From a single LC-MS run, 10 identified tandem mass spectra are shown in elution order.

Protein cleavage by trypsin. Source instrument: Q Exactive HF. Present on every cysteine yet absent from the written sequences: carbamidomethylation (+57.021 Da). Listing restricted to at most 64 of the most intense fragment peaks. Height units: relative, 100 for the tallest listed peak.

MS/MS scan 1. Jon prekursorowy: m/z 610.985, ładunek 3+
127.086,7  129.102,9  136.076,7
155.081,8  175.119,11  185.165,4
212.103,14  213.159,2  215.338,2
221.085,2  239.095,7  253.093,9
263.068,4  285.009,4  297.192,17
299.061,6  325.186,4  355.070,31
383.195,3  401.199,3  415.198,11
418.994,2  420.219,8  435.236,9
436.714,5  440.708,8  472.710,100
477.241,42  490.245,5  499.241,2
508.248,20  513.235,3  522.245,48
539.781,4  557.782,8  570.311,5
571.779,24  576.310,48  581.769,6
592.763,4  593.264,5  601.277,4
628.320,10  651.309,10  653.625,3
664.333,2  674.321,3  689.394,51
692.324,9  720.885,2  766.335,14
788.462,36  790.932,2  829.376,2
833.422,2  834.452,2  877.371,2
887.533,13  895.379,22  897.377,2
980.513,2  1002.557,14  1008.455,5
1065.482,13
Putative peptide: M[Oxidation]DKSTIHDVVLVGGSTR, 99%
Matched intensity: 61%
Backbone bonds with an ion: 10 of 16
Observed mass: 1829.933 Da
Assigned peaks:
* 175.119 = y1 +R
* 420.219 = y4 +GST
* 477.241 = y5 +G
* 576.310 = y6 +V
* 689.394 = y7 +L
* 788.462 = y8 +V
* 887.533 = y9 +V
* 1002.557 = y10 +D
* 570.311 = y11 2+ +H
* 263.068 = b2 +M[Oxidation]D
* 692.324 = b6
* 415.198 = b7 2+ +H
* 472.710 = b8 2+ +D
* 522.245 = b9 2+ +V
* 571.779 = b10 2+ +V
* 628.320 = b11 2+ +L
* 674.321 = b6-H2O
* 513.235 = b9-H2O 2+
* 664.333 = a6
* 185.165 = int(VL-CO)
* 213.159 = int(VL)
* 253.093 = int(HD)

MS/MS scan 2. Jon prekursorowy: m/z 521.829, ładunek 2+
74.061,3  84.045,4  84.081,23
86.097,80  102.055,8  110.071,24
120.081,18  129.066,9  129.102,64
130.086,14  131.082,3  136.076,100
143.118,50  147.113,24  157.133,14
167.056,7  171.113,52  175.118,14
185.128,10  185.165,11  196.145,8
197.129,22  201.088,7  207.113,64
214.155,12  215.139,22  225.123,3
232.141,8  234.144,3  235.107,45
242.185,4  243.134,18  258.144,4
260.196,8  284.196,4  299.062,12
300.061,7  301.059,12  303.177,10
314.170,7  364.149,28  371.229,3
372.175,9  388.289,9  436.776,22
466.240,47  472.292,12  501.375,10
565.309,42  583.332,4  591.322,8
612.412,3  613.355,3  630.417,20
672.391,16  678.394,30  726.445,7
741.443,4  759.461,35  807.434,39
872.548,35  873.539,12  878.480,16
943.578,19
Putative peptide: VALEEIKLK, 99%
Matched intensity: 42%
Backbone bonds with an ion: 8 of 8
Observed mass: 1041.643 Da
Assigned peaks:
* 147.113 = y1 +K
* 260.196 = y2 +L
* 388.289 = y3 +K
* 501.375 = y4 +I
* 630.417 = y5 +E
* 759.461 = y6 +E
* 872.548 = y7 +L
* 436.776 = y7 2+
* 943.578 = y8 +A
* 472.292 = y8 2+
* 171.113 = b2 +VA
* 284.196 = b3 +L
* 129.102 = y1-H2O
* 130.086 = y1-NH3
* 242.185 = y2-H2O
* 612.412 = y5-H2O
* 741.443 = y6-H2O
* 371.229 = y6-H2O 2+
* 143.118 = a2
* 314.170 = int(ALE)
* 372.175 = int(LEE)
* 84.045 = immonium E-H2O
* 84.081 = immonium K-NH3
* 86.097 = immonium L/I
* 102.055 = immonium E
Another precursor seems to contribute: YAELVYAGR, charge 2, m/z 521.27; its peaks: y1 175.118, y2 232.141, b2 235.107, y3 303.177, b3 364.149, y4 466.240, y5 565.309, y6 678.394, y7 807.434

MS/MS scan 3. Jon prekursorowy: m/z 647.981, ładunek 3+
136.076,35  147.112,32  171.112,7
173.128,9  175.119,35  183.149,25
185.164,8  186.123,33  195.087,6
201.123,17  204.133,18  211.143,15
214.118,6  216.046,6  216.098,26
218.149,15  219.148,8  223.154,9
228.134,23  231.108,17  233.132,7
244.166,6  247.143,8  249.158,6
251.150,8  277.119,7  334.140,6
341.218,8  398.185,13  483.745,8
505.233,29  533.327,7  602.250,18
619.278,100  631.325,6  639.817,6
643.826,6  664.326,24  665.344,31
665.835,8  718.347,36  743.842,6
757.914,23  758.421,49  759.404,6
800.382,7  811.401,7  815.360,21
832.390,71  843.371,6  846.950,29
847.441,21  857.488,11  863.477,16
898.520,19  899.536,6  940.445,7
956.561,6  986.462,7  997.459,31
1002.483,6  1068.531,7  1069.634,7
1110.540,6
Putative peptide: GKYSEVFEGINVNSNER, 99%
Matched intensity: 49%
Backbone bonds with an ion: 10 of 16
Observed mass: 1940.921 Da
Assigned peaks:
* 175.119 = y1 +R
* 505.233 = y4 +SNE
* 619.278 = y5 +N
* 718.347 = y6 +V
* 832.390 = y7 +N
* 1002.483 = y9 +GI
* 639.817 = y11 2+ +FE
* 186.123 = b2 +GK
* 664.326 = b6
* 811.401 = b7 +F
* 940.445 = b8 +E
* 997.459 = b9 +G
* 1110.540 = b10 +I
* 602.250 = y5-NH3
* 815.360 = y7-NH3
* 171.112 = int(GI)
* 214.118 = int(NV)
* 219.148 = int(VF-CO)
* 228.134 = int(IN)
* 247.143 = int(VF)
* 277.119 = int(FE)
* 334.140 = int(FEG)
* 136.076 = immonium Y

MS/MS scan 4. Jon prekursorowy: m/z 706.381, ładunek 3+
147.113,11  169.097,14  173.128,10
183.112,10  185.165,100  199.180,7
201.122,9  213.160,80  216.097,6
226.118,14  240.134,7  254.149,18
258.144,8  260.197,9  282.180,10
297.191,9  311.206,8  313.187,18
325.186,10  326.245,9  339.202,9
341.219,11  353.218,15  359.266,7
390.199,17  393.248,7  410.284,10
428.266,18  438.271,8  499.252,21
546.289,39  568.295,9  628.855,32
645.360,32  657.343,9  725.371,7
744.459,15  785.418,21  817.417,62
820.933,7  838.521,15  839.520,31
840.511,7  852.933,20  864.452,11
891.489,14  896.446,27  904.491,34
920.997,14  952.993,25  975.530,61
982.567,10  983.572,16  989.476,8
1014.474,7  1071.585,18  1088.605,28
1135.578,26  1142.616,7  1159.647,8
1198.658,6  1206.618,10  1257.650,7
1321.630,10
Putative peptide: VIISAPSKDAPM[Oxidation]FVVGVNEK, 99%
Matched intensity: 59%
Backbone bonds with an ion: 12 of 19
Observed mass: 2116.121 Da
Assigned peaks:
* 147.113 = y1 +K
* 390.199 = y3 +NE
* 546.289 = y5 +GV
* 645.360 = y6 +V
* 891.489 = y8 +FV
* 1135.578 = y10 +PM[Oxidation]
* 568.295 = y10 2+
* 1206.618 = y11 +A
* 725.371 = y13 2+ +KD
* 817.417 = y15 2+ +PS
* 852.933 = y16 2+ +A
* 896.446 = y17 2+ +S
* 952.993 = y18 2+ +I
* 213.160 = b2 +VI
* 326.245 = b3 +I
* 982.567 = b10
* 258.144 = y2-H2O
* 1071.585 = y10-CH4SO
* 1142.616 = y11-CH4SO
* 1257.650 = y12-CH4SO
* 785.418 = y15-CH4SO 2+
* 820.933 = y16-CH4SO 2+
* 864.452 = y17-CH4SO 2+
* 920.997 = y18-CH4SO 2+
* 185.165 = a2
* 169.097 = int(AP)
* 173.128 = int(IS-CO)
* 183.112 = int(IS-H2O)
* 201.122 = int(IS)
* 313.187 = int(PSK)
* 499.252 = int(PSKDA)

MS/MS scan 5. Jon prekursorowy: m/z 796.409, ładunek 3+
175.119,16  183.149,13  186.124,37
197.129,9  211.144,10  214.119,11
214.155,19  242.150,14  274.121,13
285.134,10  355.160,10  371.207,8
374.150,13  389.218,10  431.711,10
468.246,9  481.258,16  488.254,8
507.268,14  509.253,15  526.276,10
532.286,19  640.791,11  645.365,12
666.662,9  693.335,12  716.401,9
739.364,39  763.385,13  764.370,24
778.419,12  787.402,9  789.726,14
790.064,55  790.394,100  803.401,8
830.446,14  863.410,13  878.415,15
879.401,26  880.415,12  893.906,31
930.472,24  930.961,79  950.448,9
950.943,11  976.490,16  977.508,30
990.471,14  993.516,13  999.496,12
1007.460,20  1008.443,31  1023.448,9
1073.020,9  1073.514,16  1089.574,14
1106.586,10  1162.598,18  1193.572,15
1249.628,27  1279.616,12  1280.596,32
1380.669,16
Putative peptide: [Gln->pyro-Glu]-QLFRPEQLISGKEDAANNFAR, 90%
Matched intensity: 23%
Backbone bonds with an ion: 7 of 20
Observed mass: 2386.205 Da
Assigned peaks:
* 175.119 = y1 +R
* 507.268 = y4 +NFA
* 763.385 = y7 +AAN
* 878.415 = y8 +D
* 1007.460 = y9 +E
* 1279.616 = y12 +SGK
* 930.472 = y17 2+
* 355.160 = b3-NH3
* 977.508 = b8-H2O
* 197.129 = a2
* 790.394 = p-H2O 3+
* 468.246 = int(PEQL)

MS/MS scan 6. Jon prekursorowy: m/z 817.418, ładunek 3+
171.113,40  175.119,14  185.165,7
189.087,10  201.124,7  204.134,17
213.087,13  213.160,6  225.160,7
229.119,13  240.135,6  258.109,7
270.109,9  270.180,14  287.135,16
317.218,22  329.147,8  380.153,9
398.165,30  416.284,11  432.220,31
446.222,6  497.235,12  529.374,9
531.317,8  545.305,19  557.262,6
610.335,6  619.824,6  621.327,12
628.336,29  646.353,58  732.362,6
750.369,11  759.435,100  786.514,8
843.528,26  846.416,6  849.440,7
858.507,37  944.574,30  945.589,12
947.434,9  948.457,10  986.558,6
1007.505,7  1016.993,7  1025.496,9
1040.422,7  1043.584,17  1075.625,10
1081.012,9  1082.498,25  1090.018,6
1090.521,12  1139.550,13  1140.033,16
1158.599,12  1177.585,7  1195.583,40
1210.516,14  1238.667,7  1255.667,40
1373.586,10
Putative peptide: TSSAVEKSYELPDGQVITIGAER, 98%
Matched intensity: 62%
Backbone bonds with an ion: 12 of 22
Observed mass: 2449.232 Da
Assigned peaks:
* 175.119 = y1 +R
* 432.220 = y4 +GAE
* 545.305 = y5 +I
* 646.353 = y6 +T
* 759.435 = y7 +I
* 858.507 = y8 +V
* 986.558 = y9 +Q
* 1043.584 = y10 +G
* 1255.667 = y12 +PD
* 628.336 = y12 2+
* 189.087 = b2 +TS
* 446.222 = b5 +SAV
* 1082.498 = b10
* 1195.583 = b11 +L
* 846.416 = b16 2+
* 287.135 = y2-NH3
* 619.824 = y12-NH3 2+
* 258.109 = b3-H2O
* 329.147 = b4-H2O
* 557.262 = b6-H2O
* 1177.585 = b11-H2O
* 171.113 = int(AV)
* 185.165 = int(VI-CO)
* 201.124 = int(VE-CO)
* 213.087 = int(PD)
* 213.160 = int(VI)
* 229.119 = int(VE)
* 270.109 = int(PDG)
* 398.165 = int(PDGQ)
* 497.235 = int(PDGQV)

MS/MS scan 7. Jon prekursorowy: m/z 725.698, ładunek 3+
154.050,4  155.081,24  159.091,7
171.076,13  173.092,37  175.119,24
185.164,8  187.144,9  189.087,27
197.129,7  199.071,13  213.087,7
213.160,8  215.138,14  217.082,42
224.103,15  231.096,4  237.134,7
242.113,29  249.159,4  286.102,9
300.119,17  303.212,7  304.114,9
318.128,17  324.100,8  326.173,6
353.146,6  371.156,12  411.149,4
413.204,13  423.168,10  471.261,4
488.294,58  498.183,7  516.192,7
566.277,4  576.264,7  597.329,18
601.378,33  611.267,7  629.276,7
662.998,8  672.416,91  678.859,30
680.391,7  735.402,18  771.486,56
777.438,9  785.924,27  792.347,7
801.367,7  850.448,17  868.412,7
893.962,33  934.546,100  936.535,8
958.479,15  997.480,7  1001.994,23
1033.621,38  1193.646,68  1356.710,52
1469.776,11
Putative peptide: ATSESETLYCVYVAIGQKR, 99%
Matched intensity: 84%
Backbone bonds with an ion: 16 of 18
Observed mass: 2174.072 Da
Assigned peaks:
* 175.119 = y1 +R
* 303.212 = y2 +K
* 488.294 = y4 +GQ
* 601.378 = y5 +I
* 672.416 = y6 +A
* 771.486 = y7 +V
* 934.546 = y8 +Y
* 1033.621 = y9 +V
* 1193.646 = y10 +C
* 597.329 = y10 2+
* 1356.710 = y11 +Y
* 678.859 = y11 2+
* 735.402 = y12 2+ +L
* 785.924 = y13 2+ +T
* 850.448 = y14 2+ +E
* 893.962 = y15 2+ +S
* 958.479 = y16 2+ +E
* 1001.994 = y17 2+ +S
* 173.092 = b2 +AT
* 155.081 = b2-H2O
* 242.113 = b3-H2O
* 371.156 = b4-H2O
* 801.367 = b8-H2O
* 171.076 = int(TS-H2O)
* 187.144 = int(TL-CO)
* 189.087 = int(TS)
* 197.129 = int(TL-H2O)
* 199.071 = int(SE-H2O)
* 213.087 = int(ET-H2O)
* 215.138 = int(TL)
* 217.082 = int(SE)
* 231.096 = int(ET)
* 286.102 = int(SES-H2O)
* 300.119 = int(TSE-H2O)
* 304.114 = int(SES)
* 318.128 = int(TSE)
* 324.100 = int(YC)
* 423.168 = int(YCV)

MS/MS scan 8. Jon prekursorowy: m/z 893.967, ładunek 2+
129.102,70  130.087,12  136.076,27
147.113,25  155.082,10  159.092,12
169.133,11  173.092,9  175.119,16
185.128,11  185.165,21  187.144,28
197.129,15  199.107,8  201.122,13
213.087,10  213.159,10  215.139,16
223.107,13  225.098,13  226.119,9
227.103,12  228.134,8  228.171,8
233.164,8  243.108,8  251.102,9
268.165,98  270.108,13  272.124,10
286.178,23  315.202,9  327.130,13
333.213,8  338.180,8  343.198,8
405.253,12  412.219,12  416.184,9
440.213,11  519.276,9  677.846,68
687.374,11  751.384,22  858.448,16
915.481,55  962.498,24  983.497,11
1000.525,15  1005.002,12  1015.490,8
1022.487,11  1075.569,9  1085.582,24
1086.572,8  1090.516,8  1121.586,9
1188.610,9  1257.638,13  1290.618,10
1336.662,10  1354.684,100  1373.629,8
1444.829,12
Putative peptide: ATLFPGDGIGPEIADSVK, 99%
Matched intensity: 64%
Backbone bonds with an ion: 10 of 17
Observed mass: 1785.919 Da
Assigned peaks:
* 147.113 = y1 +K
* 333.213 = y3 +SV
* 519.276 = y5 +AD
* 858.448 = y8 +PEI
* 915.481 = y9 +G
* 1085.582 = y11 +GI
* 1257.638 = y13 +GD
* 1354.684 = y14 +P
* 677.846 = y14 2+
* 751.384 = y15 2+ +F
* 173.092 = b2 +AT
* 286.178 = b3 +L
* 129.102 = y1-H2O
* 130.087 = y1-NH3
* 228.171 = y2-H2O
* 315.202 = y3-H2O
* 1336.662 = y14-H2O
* 155.082 = b2-H2O
* 268.165 = b3-H2O
* 185.128 = int(IA)
* 187.144 = int(TL-CO)
* 197.129 = int(TL-H2O)
* 199.107 = int(PE-CO)
* 215.139 = int(TL)
* 227.103 = int(PE)
* 228.134 = int(GIG)
* 270.108 = int(PGD)
* 327.130 = int(PGDG)
* 440.213 = int(PGDGI)

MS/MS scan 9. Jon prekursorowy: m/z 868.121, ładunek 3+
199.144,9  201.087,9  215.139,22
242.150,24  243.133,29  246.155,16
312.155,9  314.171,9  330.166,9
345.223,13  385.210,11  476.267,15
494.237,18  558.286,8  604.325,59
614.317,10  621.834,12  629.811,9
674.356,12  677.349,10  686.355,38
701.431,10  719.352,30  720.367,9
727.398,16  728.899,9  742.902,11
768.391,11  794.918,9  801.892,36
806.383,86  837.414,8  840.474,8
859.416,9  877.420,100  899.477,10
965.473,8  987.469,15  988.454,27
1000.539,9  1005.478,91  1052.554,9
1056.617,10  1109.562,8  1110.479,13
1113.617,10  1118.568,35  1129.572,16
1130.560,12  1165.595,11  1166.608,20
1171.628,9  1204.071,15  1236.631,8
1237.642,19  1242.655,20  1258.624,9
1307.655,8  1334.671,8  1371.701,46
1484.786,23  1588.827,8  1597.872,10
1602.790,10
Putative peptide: IESIDSLKNLEEIIQASDGAMVAR, 99%
Matched intensity: 68%
Backbone bonds with an ion: 15 of 23
Observed mass: 2601.341 Da
Assigned peaks:
* 246.155 = y2 +AR
* 345.223 = y3 +V
* 476.267 = y4 +M
* 604.325 = y6 +GA
* 719.352 = y7 +D
* 806.383 = y8 +S
* 877.420 = y9 +A
* 1005.478 = y10 +Q
* 1118.568 = y11 +I
* 243.133 = b2 +IE
* 330.166 = b3 +S
* 1000.539 = b9
* 1113.617 = b10 +L
* 1242.655 = b11 +E
* 621.834 = b11 2+
* 1371.701 = b12 +E
* 686.355 = b12 2+
* 1484.786 = b13 +I
* 742.902 = b13 2+
* 1597.872 = b14 +I
* 1129.572 = b21 2+
* 859.416 = y9-H2O
* 987.469 = y10-H2O
* 988.454 = y10-NH3
* 494.237 = y10-H2O 2+
* 1236.631 = y23-NH3 2+
* 312.155 = b3-H2O
* 677.349 = b12-H2O 2+
* 215.139 = a2
* 242.150 = int(IQ)

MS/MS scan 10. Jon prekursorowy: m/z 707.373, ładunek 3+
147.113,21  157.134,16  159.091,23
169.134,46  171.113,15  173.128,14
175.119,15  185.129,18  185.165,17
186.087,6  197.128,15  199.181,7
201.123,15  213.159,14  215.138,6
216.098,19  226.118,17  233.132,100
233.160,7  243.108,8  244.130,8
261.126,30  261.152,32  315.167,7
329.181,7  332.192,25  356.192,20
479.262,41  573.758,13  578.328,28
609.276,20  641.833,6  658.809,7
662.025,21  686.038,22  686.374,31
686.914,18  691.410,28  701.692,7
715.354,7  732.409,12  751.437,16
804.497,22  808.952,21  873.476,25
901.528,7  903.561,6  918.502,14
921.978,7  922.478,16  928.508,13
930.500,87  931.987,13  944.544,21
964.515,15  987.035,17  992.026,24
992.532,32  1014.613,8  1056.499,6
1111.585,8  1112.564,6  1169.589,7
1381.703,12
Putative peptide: M[Oxidation]LNEDELREAVLLVFANK, 99%
Matched intensity: 54%
Backbone bonds with an ion: 15 of 17
Observed mass: 2119.097 Da
Assigned peaks:
* 147.113 = y1 +K
* 261.152 = y2 +N
* 332.192 = y3 +A
* 479.262 = y4 +F
* 578.328 = y5 +V
* 691.410 = y6 +L
* 804.497 = y7 +L
* 903.561 = y8 +V
* 686.914 = y12 2+
* 751.437 = y13 2+ +E
* 808.952 = y14 2+ +D
* 873.476 = y15 2+ +E
* 987.035 = y17 2+ +LN
* 261.126 = b2 +M[Oxidation]L
* 573.758 = b9 2+
* 609.276 = b10 2+ +A
* 658.809 = b11 2+ +V
* 715.354 = b12 2+ +L
* 244.130 = y2-NH3
* 315.167 = y3-NH3
* 197.128 = b2-CH4SO
* 921.978 = b16-NH3 2+
* 233.132 = a2
* 686.038 = p-CH4SO 3+
* 701.692 = p-NH3 3+
* 171.113 = int(AV)
* 185.165 = int(VL-CO)
* 186.087 = int(AN)
* 213.159 = int(VL)
* 686.374 = p-CH4SO 3+ iso1
* 922.478 = b16-NH3 2+ iso1